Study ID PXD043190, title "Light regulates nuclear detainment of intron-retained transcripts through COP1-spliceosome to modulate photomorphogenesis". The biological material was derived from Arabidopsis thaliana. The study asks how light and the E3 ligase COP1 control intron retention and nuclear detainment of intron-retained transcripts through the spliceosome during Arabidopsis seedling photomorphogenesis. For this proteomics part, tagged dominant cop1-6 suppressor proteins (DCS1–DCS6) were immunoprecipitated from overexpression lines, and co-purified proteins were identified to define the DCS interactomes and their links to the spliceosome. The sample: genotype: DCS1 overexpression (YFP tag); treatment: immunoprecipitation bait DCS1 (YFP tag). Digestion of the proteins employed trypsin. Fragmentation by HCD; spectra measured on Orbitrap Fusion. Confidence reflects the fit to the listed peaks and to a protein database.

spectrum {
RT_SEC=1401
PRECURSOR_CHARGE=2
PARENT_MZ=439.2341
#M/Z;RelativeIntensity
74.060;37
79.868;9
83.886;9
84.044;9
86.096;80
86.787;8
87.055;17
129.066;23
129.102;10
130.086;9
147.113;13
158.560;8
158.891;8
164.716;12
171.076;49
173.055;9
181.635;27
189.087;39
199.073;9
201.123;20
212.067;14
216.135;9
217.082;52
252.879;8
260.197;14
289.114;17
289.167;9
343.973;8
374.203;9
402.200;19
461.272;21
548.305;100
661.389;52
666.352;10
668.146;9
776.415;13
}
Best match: TDISSNIK
Estimated confidence: 0.99
Mods: none
Molecular formula: C36H64N10O15
Theoretical neutral mass: 876.4553 Da
Precursor mass error: -1.8 ppm
Explained intensity: 68%
Cleavages seen: 6 of 7
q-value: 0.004
Neutral mass: 876.454 Da
Peak assignments: 147.113 y1+, 260.197 y2+, 461.272 y4+, 548.305 y5+, 661.389 y6+, 776.415 y7+, 217.082 b2+, 129.102 y1-H2O+, 130.086 y1-NH3+, 199.073 b2-H2O+, 74.060 a1+, 189.087 a2+, 201.123 IS internal, 289.114 SSN internal, 402.200 ISSN internal, 86.096 imm L/I, 87.055 imm N